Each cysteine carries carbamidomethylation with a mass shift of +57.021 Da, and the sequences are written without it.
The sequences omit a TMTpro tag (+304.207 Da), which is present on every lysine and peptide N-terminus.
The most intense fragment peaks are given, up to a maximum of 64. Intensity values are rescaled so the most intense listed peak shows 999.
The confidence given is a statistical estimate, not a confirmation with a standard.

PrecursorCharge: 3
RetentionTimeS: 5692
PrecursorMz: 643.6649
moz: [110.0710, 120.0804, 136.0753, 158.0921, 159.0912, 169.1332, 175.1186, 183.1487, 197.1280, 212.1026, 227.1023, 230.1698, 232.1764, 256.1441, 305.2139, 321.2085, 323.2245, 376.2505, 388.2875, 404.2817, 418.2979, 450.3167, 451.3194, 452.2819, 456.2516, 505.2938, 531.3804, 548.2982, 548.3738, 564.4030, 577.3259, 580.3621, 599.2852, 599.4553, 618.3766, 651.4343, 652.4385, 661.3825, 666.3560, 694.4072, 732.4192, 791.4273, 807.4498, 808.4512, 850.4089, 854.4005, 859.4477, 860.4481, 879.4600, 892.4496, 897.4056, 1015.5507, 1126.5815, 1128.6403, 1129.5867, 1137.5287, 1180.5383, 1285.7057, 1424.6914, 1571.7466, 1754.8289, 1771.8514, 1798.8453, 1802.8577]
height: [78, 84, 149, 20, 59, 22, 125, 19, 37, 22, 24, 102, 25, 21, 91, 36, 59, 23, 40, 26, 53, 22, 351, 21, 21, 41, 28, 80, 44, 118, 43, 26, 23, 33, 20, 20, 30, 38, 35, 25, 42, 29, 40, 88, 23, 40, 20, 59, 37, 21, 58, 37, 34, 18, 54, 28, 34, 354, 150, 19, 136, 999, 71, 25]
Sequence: AELNPWPEYINTR, carrying a sodium ion in place of a proton (+21.982 Da) at an undetermined site
How sure: 0.90
Competing matches: none found
From protein: Threonine--tRNA ligase 1, cytoplasmic (Tars1, Q9D0R2); Location: 44-56; Protein's organism: Mus musculus; Neutral mass: 1927.973 Da
Fragment matches: 1424.69 y_11, 136.08 imm(Y), 175.12 y_1, 305.21 tag ion, 159.09 imm(W), 897.41 y_7-NH3, 732.42 b_4, 505.29 b_2, 1015.55 b_6, 666.36 y_5, 1180.54 y_9-NH3, 376.25 b_1, 599.29 y_9++, 618.38 b_3, 158.09 y_1-NH3

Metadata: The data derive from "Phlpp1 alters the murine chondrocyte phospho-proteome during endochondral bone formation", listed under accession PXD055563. Material from Mus musculus was analysed. Sample details: material: chondrocytes; extract: total protein (unenriched); fraction: 04. Protein cleavage by trypsin. Source instrument: Orbitrap Fusion Lumos.